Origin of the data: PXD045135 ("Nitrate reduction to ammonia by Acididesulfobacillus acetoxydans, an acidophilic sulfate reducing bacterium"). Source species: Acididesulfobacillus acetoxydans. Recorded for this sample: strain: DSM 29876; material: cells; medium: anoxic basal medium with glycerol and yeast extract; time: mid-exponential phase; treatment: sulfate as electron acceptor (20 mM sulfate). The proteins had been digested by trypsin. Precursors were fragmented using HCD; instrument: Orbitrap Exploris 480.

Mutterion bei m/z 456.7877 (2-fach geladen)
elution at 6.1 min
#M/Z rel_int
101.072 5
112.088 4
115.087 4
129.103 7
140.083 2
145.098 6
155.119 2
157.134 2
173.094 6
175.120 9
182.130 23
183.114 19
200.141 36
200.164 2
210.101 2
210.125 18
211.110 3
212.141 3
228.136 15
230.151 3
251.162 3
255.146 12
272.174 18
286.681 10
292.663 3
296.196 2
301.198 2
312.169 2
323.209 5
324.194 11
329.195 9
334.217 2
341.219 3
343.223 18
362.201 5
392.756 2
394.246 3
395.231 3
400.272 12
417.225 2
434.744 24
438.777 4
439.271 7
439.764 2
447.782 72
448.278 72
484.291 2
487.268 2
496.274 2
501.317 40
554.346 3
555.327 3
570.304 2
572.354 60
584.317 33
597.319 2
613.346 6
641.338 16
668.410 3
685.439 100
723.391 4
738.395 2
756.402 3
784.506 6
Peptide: QVLATKPR
P(correct): 0.99
Modified residues: none
Formula: C40H73N13O11
Theoretical neutral mass: 911.5553 Da
Mass error: +6.1 ppm
Matched intensity: 75%
Bond coverage: 7 of 7
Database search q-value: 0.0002
From protein: Uncharacterized ArCR, COG2043 (DEACI_1328, A0A8S0Y2D8)
Residues: 109-116
Organism: Acididesulfobacillus acetoxydans
Measured neutral mass: 911.561 Da
Peak labels: 101.072 [a1]; 112.088 [immonium R-NH3]; 145.098 [internal-AT-CO]; 173.094 [internal-AT]; 175.120 [y1]; 200.141 [a2]; 210.125 [b2-H2O]; 211.110 [b2-NH3]; 212.141 [internal-TK-H2O]; 228.136 [b2]; 230.151 [internal-TK]; 251.162 [y4++]; 255.146 [y2-NH3]; 272.174 [y2]; 286.681 [y5++]; 323.209 [b3-H2O]; 324.194 [b3-NH3]; 334.217 [y6-H2O++]; 341.219 [b3]; 343.223 [y6++]; 392.756 [y7++]; 394.246 [b4-H2O]; 395.231 [b4-NH3]; 400.272 [y3]; 447.782 [precursor-H2O++]; 448.278 [precursor-NH3++]; 484.291 [y4-NH3]; 496.274 [b5-NH3]; 501.317 [y4]; 554.346 [y5-H2O]; 555.327 [y5-NH3]; 572.354 [y5]; 668.410 [y6-NH3]; 685.439 [y6]; 784.506 [y7]